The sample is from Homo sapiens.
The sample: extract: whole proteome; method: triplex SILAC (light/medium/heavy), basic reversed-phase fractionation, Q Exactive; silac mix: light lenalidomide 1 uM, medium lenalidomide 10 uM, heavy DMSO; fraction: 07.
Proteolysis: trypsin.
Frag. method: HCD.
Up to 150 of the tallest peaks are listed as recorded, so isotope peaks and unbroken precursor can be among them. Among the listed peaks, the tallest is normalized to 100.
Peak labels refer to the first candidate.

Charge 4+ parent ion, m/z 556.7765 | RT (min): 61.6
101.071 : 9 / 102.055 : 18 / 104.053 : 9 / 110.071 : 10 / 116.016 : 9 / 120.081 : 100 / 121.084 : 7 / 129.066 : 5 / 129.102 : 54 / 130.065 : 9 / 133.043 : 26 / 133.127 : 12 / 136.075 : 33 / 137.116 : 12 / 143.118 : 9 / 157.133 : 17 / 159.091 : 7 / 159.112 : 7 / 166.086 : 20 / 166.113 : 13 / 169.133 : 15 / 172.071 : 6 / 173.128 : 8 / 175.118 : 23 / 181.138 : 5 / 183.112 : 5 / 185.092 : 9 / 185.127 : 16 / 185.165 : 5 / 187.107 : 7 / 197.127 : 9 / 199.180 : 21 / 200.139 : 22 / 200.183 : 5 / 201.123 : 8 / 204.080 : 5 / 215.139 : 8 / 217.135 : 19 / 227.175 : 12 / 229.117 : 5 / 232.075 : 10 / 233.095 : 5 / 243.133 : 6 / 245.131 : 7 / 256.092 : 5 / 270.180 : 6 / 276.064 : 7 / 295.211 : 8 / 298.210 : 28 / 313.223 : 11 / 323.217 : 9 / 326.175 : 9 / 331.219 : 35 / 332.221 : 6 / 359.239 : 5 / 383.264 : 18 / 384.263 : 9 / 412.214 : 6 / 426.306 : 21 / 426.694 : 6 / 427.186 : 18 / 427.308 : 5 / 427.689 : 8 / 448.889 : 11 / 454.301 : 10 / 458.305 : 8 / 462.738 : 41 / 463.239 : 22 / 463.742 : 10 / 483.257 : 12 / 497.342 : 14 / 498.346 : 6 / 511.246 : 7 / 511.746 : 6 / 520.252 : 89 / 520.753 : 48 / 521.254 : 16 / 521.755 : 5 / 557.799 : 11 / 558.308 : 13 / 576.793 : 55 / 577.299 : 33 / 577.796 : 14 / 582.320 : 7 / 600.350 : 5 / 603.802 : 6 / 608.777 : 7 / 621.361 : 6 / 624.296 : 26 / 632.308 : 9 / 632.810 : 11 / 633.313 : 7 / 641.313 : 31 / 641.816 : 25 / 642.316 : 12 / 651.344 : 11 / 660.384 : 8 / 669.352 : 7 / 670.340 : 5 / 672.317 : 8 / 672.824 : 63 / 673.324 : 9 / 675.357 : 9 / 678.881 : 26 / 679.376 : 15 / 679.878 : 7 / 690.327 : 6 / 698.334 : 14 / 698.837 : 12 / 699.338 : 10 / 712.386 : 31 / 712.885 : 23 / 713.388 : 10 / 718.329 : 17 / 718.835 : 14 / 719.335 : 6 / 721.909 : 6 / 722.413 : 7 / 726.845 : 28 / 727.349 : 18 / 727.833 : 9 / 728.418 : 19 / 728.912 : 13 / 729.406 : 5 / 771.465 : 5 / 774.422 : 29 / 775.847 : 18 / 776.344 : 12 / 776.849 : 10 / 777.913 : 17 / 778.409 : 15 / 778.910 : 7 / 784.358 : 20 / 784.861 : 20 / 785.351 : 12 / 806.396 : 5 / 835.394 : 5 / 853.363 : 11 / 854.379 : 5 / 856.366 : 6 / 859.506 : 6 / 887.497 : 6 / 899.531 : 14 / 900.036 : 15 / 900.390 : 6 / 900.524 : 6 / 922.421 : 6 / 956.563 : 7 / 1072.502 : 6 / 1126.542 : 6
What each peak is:
102.055 immonium E
104.053 immonium M
120.081 immonium F
121.084 immonium F isotope
133.043 immonium C(cam)
166.113 y2++
175.118 y1
183.112 b2-NH3
200.139 b2
295.211 b3-H2O
298.210 int LLA
313.223 b3
331.219 y2
332.221 y2 isotope
412.214 y6++
426.306 b4
427.308 b4 isotope
462.738 y7++
463.239 y7++ isotope
463.742 y7++ 2nd isotope
497.342 b5
498.346 b5 isotope
511.246 y8-H2O++
511.746 y8-H2O++ isotope
520.252 y8++
520.753 y8++ isotope
521.254 y8++ 2nd isotope
521.755 y8++ 3rd isotope
576.793 y9++
577.299 y9++ isotope
577.796 y9++ 2nd isotope
632.308 y10-H2O++
632.810 y10-H2O++ isotope
633.313 y10-H2O++ 2nd isotope
641.313 y10++
641.816 y10++ isotope
642.316 y10++ 2nd isotope
675.357 y5-NH3
698.334 y11++
698.837 y11++ isotope
699.338 y11++ 2nd isotope
718.329 y12-NH3++
718.835 y12-NH3++ isotope
719.335 y12-NH3++ 2nd isotope
726.845 y12++
727.349 y12++ isotope
775.847 y13-NH3++
776.344 y13-NH3++ isotope
776.849 y13-NH3++ 2nd isotope
784.358 y13++
784.861 y13++ isotope
806.396 y6-NH3
1072.502 b10
Match: AKLLAC[+57.0215]DGNEIDTMFVDRR
P(correct): 0.99
Elemental formula: C93H154N28O31S2
Calculated mass: 2223.0776 Da
Share of listed intensity explained: 48%
Source protein: Phosphatidylserine lipase ABHD16A (ABHD16A, O95870)
Position in protein: 253-271
Organism: Homo sapiens
Observed mass: 2223.077 Da
Stretches of unproven order: A1-K2, M14-D17